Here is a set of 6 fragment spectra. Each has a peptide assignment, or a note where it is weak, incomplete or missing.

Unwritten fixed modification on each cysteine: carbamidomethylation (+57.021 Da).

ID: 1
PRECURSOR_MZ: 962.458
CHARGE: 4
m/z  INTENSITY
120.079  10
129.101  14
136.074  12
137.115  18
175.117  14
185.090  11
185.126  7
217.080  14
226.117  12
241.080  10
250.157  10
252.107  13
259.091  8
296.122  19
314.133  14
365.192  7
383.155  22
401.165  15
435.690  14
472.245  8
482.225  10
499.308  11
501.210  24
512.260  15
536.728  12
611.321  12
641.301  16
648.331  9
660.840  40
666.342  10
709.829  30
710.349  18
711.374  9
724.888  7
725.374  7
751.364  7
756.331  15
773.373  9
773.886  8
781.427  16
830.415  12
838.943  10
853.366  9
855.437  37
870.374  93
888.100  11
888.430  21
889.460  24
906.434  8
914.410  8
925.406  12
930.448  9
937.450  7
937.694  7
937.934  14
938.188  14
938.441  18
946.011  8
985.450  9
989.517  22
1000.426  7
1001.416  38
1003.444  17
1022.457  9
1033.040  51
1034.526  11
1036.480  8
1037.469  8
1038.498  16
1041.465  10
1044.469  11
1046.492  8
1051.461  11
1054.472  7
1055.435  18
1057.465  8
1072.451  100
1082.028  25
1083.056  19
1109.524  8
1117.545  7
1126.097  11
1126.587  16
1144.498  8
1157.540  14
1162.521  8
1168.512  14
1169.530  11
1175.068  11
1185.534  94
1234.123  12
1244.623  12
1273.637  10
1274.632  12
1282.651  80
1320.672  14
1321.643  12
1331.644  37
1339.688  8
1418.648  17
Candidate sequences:
1. HNLFEDNMALPSESVSSLTDLKPPTGSNQAS(+79.97)PARR, probability 75%
2. HNLFEDNMALPSESVSSLTDLKPPTGS(+79.97)NQASPARR, probability 15%
3. HNLFEDNMALPSESVSSLTDLKPPT(+79.97)GSNQASPARR, probability 5%
The doubt is over which residue is modified.
What each peak is (best match): 120.079 = imm. F, 175.117 = y1, 185.090 = internal-PS, 185.126 = internal-AL, 217.080 = internal-SE, 250.157 = y4++, 252.107 = b2, 296.122 = internal-PSE-H2O, 314.133 = internal-PSE, 365.192 = b3, 401.165 = internal-PSES, 435.690 = b7++, 499.308 = y4, 501.210 = b8++, 512.260 = b4, 536.728 = b9++, 641.301 = b5, 660.840 = y13-H3PO4++, 709.829 = y13++, 724.888 = y14-H3PO4++, 756.331 = b6, 773.886 = y14++, 781.427 = y15-H3PO4++, 830.415 = y15++, 838.943 = y16-H3PO4++, 870.374 = b7, 888.100 = y25+++, 888.430 = y25+++ iso1, 889.460 = y17-H3PO4++, 938.441 = y17++, 946.011 = y18-H3PO4++, 989.517 = y19-H3PO4++, 1001.416 = b8, 1033.040 = y20-H3PO4++, 1038.498 = y19++, 1055.435 = b9-NH3, 1072.451 = b9, 1082.028 = y20++, 1126.097 = y22-H3PO4++, 1126.587 = y22-H3PO4++ iso1, 1157.540 = a10, 1168.512 = b10-NH3, 1169.530 = b10-NH3 iso1, 1175.068 = y22++, 1185.534 = b10, 1234.123 = y24-H3PO4++, 1282.651 = y25-H3PO4++, 1320.672 = y13-H3PO4, 1331.644 = y25++, 1418.648 = y13

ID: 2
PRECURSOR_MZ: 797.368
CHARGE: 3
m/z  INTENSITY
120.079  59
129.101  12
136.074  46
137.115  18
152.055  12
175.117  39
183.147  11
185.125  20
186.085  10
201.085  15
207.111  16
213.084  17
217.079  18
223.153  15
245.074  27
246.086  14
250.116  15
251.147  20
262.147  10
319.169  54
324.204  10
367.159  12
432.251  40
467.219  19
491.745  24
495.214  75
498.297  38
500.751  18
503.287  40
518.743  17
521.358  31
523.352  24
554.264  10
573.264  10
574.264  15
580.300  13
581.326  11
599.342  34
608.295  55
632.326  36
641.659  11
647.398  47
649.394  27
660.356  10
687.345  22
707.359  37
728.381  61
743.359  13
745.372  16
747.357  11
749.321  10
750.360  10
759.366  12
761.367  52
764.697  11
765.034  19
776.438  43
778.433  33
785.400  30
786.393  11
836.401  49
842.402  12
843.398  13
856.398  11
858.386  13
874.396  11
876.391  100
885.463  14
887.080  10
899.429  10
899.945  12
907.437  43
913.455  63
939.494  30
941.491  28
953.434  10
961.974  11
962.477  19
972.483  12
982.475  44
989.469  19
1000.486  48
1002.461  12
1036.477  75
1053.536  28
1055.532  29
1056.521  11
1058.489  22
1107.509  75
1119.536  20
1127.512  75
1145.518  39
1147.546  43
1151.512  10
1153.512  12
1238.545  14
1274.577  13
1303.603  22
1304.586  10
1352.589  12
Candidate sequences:
1. RDLLTEGQSFSS(+79.97)LDEEALGSR, probability 95%
What each peak is: 120.079 = imm. F, 175.117 = y1, 185.125 = internal-AL, 186.085 = internal-GQ, 201.085 = internal-EA, 217.079 = internal-DE-CO, 245.074 = internal-DE, 262.147 = y2, 319.169 = y3, 432.251 = y4, 491.745 = b9-H2O++, 498.297 = b4, 500.751 = b9++, 503.287 = y5, 573.264 = y11-H3PO4++, 581.326 = b5-H2O, 599.342 = b5, 632.326 = y6, 728.381 = b6, 743.359 = y7-H2O, 749.321 = b13-NH3++, 761.367 = y7, 764.697 = p-H3PO4+++, 765.034 = p-H3PO4+++ iso1, 785.400 = b7, 786.393 = b7 iso1, 858.386 = y8-H2O, 876.391 = y8, 885.463 = a8, 913.455 = b8, 972.483 = a9, 982.475 = b9-H2O, 989.469 = y9, 1000.486 = b9, 1058.489 = y10-H3PO4, 1145.518 = y11-H3PO4, 1147.546 = b10, 1303.603 = b12-H3PO4, 1304.586 = b12-H3PO4 iso1

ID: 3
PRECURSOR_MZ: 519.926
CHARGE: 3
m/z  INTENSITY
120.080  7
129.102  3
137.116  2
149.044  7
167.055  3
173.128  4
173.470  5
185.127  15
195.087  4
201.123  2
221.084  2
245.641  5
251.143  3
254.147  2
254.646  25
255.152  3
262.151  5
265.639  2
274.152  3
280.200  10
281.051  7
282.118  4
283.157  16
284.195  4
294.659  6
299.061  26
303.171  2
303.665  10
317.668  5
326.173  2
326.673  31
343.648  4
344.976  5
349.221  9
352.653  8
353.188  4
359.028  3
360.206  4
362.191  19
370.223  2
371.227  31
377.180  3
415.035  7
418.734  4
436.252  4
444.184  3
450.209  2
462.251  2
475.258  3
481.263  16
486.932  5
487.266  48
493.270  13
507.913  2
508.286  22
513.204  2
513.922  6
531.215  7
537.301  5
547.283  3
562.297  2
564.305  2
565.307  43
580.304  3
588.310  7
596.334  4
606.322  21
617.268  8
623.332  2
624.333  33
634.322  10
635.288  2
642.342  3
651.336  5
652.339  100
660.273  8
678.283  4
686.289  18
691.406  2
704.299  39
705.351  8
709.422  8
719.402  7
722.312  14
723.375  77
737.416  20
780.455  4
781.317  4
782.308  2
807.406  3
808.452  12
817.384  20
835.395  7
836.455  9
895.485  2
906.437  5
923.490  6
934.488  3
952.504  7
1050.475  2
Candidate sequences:
1. R(+10.01)LS(+79.97)STSLASGHSVR(+10.01), probability 60%
2. R(+10.01)LSS(+79.97)TSLASGHSVR(+10.01), probability 35%
The doubt is over which residue is modified.
What each peak is (best match): 173.128 = internal-SL-CO, 185.127 = y1, 195.087 = internal-GH, 201.123 = internal-SL, 245.641 = y4-H2O++, 254.646 = y4++, 255.152 = y4++ iso1, 274.152 = y5-H2O++, 280.200 = b2, 282.118 = internal-SGH, 283.157 = y5++, 284.195 = y2, 317.668 = y6-H2O++, 326.673 = y6++, 349.221 = b3-H3PO4, 352.653 = b6-H2O++, 353.188 = y7-H2O++, 362.191 = y7++, 371.227 = y3, 418.734 = y8++, 436.252 = b4-H3PO4, 462.251 = y9++, 487.266 = p-H3PO4+++, 508.286 = y4, 513.922 = p-H2O+++, 537.301 = b5-H3PO4, 565.307 = y5, 617.268 = b5-H2O, 624.333 = b6-H3PO4, 634.322 = y6-H2O, 652.339 = y6, 704.299 = b6-H2O, 722.312 = b6, 723.375 = y7, 737.416 = b7-H3PO4, 807.406 = a7, 808.452 = b8-H3PO4, 817.384 = b7-H2O, 835.395 = b7, 836.455 = y8, 895.485 = b9-H3PO4, 906.437 = b8, 923.490 = y9, 952.504 = b10-H3PO4, 1050.475 = b10

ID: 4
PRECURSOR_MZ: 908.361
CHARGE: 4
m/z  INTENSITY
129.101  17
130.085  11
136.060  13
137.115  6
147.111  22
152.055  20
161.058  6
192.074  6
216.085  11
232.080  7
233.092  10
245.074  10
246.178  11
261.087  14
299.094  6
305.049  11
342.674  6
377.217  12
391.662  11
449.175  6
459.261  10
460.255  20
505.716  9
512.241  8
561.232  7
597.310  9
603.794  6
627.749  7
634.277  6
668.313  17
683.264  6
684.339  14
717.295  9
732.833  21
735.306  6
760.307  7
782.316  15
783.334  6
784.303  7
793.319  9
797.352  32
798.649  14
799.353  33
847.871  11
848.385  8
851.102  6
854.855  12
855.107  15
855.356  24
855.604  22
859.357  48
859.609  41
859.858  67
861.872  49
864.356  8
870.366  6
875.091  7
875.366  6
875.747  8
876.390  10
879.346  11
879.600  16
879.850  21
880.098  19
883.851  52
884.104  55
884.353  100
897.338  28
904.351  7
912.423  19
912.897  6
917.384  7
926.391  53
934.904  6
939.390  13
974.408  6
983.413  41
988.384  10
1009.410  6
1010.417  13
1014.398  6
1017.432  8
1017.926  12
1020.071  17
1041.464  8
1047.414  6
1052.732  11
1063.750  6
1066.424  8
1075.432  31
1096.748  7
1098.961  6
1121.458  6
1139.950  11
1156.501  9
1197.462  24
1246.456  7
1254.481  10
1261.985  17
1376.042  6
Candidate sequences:
1. RHEEQQRELEEEEENS(+79.97)DEDELDSHT(+79.97)MVK, probability 85%
2. RHEEQQRELEEEEENS(+79.97)DEDELDS(+79.97)HTMVK, probability 15%
The doubt is over which residue is modified.
What each peak is (best match): 129.101 = y1-H2O, 130.085 = y1-NH3, 147.111 = y1, 245.074 = internal-DE, 246.178 = y2, 342.674 = y6-H3PO4++, 377.217 = y3, 391.662 = y6++, 449.175 = y7++, 460.255 = y4-H3PO4, 505.716 = y8++, 561.232 = y9-H2O++, 597.310 = y5-H3PO4, 603.794 = b9++, 627.749 = y10++, 668.313 = b10++, 683.264 = y11-H2O++, 684.339 = y6-H3PO4, 732.833 = b11++, 782.316 = y6, 784.303 = y13-H3PO4++, 797.352 = b12++, 799.353 = y7-H3PO4, 861.872 = b13++, 883.851 = p-H3PO4++++, 884.104 = p-H3PO4++++ iso1, 884.353 = p-H3PO4++++ iso2, 897.338 = y7, 917.384 = b14-H2O++, 926.391 = b14++, 974.408 = b15-H2O++, 983.413 = b15++, 1010.417 = y8, 1017.926 = b16-H3PO4++, 1075.432 = b17-H3PO4++, 1121.458 = y9-H2O, 1139.950 = b18-H3PO4++, 1156.501 = y10-H3PO4, 1197.462 = b19-H3PO4++, 1246.456 = b19++, 1254.481 = y10, 1261.985 = b20-H3PO4++, 1376.042 = b22-H3PO4++

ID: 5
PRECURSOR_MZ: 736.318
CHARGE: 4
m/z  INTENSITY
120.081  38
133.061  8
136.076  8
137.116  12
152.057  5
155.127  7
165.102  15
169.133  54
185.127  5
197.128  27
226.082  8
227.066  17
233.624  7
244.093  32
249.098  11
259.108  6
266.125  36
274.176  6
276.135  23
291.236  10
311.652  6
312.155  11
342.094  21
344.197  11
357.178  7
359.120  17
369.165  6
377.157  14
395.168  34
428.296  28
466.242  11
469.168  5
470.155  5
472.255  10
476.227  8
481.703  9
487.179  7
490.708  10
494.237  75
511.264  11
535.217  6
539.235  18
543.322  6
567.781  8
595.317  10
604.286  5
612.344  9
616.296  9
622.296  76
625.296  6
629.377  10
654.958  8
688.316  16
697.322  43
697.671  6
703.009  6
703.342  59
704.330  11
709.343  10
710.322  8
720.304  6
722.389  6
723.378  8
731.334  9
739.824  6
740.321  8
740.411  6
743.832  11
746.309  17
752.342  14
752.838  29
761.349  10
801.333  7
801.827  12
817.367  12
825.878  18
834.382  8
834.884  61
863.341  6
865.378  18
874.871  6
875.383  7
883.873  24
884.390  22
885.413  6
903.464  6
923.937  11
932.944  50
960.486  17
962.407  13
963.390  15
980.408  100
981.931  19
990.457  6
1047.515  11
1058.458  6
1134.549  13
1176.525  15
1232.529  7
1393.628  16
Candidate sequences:
1. HQEVQDQDPVFQGSDSSGYQS(+79.97)DHK(+8.01)K(+8.01), probability 99%
What each peak is: 120.081 = imm. F, 136.076 = imm. Y, 137.116 = y1-H2O, 155.127 = y1, 169.133 = internal-PV-CO, 197.128 = internal-PV, 244.093 = internal-QD, 249.098 = b2-NH3, 266.125 = b2, 274.176 = internal-HK(+8.01), 276.135 = internal-FQ, 291.236 = y2, 311.652 = b5++, 312.155 = internal-DPV, 344.197 = internal-PVF, 357.178 = internal-QEV, 359.120 = internal-DQD, 369.165 = b6++, 377.157 = b3-H2O, 395.168 = b3, 428.296 = y3, 466.242 = a4, 472.255 = internal-PVFQ, 476.227 = b4-H2O, 481.703 = b8-H2O++, 487.179 = internal-QDQD, 490.708 = b8++, 494.237 = b4, 539.235 = b9++, 543.322 = y4, 567.781 = y10-H3PO4++, 604.286 = b5-H2O, 612.344 = y5-H3PO4, 622.296 = b5, 625.296 = y11-H3PO4++, 654.958 = y17+++, 697.322 = y13-H3PO4++, 710.322 = y5, 746.309 = y13++, 761.349 = y14-H3PO4++, 801.333 = y14-H2O++, 801.827 = y14-NH3++, 834.884 = y15-H3PO4++, 865.378 = b7, 874.871 = y15-H2O++, 875.383 = y15-H2O++ iso1, 883.873 = y15++, 884.390 = y15++ iso1, 903.464 = y7-H3PO4, 932.944 = y17-H3PO4++, 960.486 = y8-H3PO4, 963.390 = b8-NH3, 980.408 = b8, 981.931 = y17++, 990.457 = y18-H3PO4++, 1047.515 = y9-H3PO4, 1058.458 = y8, 1134.549 = y10-H3PO4, 1176.525 = b10, 1232.529 = y10, 1393.628 = y13-H3PO4

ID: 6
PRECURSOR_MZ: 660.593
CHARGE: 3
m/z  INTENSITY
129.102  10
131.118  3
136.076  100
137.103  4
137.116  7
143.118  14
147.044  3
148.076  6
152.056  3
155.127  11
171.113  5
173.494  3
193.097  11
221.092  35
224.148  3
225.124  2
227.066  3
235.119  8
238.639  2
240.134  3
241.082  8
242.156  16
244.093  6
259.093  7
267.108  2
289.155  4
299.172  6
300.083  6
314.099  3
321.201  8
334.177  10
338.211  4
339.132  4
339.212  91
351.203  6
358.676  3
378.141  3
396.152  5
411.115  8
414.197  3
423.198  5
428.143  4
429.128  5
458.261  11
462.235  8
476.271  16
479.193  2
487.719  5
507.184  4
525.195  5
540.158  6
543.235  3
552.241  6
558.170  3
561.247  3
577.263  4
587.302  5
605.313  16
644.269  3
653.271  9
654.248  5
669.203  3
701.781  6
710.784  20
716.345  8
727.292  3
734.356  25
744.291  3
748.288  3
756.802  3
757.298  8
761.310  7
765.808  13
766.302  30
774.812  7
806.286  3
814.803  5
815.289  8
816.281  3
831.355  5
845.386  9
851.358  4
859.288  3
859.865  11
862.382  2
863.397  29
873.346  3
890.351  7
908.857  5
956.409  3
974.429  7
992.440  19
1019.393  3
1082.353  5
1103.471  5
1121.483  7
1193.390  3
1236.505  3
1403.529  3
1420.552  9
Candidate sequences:
1. YGLQDS(+79.97)DEEEEEHPSK(+8.01), probability 99%
What each peak is: 136.076 = imm. Y, 137.116 = y1-H2O, 143.118 = internal-GL-CO, 155.127 = y1, 171.113 = internal-GL, 193.097 = a2, 221.092 = b2, 224.148 = y2-H2O, 235.119 = internal-HP, 238.639 = y4++, 241.082 = internal-EE-H2O, 242.156 = y2, 244.093 = internal-QD, 259.093 = internal-EE, 267.108 = internal-EH, 299.172 = internal-GLQ, 321.201 = y3-H2O, 334.177 = b3, 339.212 = y3, 358.676 = y6-H2O++, 378.141 = internal-EEH-H2O, 396.152 = internal-EEH, 414.197 = internal-GLQD, 423.198 = y7-H2O++, 458.261 = y4-H2O, 462.235 = b4, 476.271 = y4, 487.719 = y8-H2O++, 525.195 = internal-EEEH, 552.241 = y9-H2O++, 561.247 = y9++, 577.263 = b5, 587.302 = y5-H2O, 605.313 = y5, 653.271 = y11-H3PO4++, 710.784 = y12-H3PO4++, 716.345 = y6-H2O, 734.356 = y6, 761.310 = b7-H3PO4, 774.812 = y13-H3PO4++, 814.803 = y13-H2O++, 815.289 = y13-NH3++, 831.355 = y14-H3PO4++, 845.386 = y7-H2O, 859.288 = b7, 859.865 = y15-H3PO4++, 863.397 = y7, 890.351 = b8-H3PO4, 908.857 = y15++, 974.429 = y8-H2O, 992.440 = y8, 1019.393 = b9-H3PO4, 1103.471 = y9-H2O, 1121.483 = y9, 1236.505 = y10, 1420.552 = y12-H3PO4

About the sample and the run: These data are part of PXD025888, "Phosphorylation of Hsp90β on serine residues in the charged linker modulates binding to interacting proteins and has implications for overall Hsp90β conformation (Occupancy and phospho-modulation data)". Species of origin: Homo sapiens. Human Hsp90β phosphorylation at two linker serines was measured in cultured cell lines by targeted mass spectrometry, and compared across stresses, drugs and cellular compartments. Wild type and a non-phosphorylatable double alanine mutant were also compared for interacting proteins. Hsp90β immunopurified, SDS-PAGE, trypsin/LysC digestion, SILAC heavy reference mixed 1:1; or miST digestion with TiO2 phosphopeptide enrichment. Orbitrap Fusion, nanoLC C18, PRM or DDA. Recorded on Orbitrap Fusion.